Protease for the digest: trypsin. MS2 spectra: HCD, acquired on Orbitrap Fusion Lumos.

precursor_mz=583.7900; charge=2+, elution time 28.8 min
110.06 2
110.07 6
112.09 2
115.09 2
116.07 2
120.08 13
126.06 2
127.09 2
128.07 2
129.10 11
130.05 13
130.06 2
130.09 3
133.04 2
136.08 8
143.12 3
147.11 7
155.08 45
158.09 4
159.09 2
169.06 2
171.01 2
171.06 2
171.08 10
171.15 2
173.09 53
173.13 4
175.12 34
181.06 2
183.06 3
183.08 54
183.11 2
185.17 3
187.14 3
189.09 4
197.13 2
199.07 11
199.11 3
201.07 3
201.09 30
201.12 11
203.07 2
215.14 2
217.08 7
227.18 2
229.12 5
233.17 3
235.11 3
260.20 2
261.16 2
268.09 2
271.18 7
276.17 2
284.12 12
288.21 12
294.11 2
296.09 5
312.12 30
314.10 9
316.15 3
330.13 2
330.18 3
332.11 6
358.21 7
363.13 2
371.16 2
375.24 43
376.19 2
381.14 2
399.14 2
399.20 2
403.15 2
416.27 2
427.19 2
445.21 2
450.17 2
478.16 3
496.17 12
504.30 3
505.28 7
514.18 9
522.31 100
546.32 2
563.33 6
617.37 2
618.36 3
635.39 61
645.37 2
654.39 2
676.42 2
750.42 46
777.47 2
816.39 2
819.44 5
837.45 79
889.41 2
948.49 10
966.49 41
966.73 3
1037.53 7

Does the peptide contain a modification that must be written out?
No.

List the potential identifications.
EAESDIFSIR (99%)

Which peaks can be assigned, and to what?
112.09  imm R-NH3
120.08  imm F
158.09  y1-NH3
173.09  a2
173.13  internal-SI-CO
175.12  y1
183.08  b2-H2O
189.09  internal-ES-CO
199.07  internal-ES-H2O
201.09  b2
201.12  internal-SI
203.07  internal-SD
217.08  internal-ES
229.12  internal-DI
233.17  internal-IF-CO
235.11  internal-FS
261.16  internal-IF
271.18  y2-NH3
288.21  y2
312.12  b3-H2O
314.10  internal-ESD-H2O
316.15  internal-SDI
330.13  b3
332.11  internal-ESD
358.21  y3-NH3
375.24  y3
376.19  internal-DIF
403.15  internal-AESD
504.30  y4-H2O
505.28  y4-NH3
514.18  b5-H2O
522.31  y4
618.36  y5-NH3
635.39  y5
750.42  y6
819.44  y7-H2O
837.45  y7
948.49  y8-H2O
966.49  y8
1037.53  y9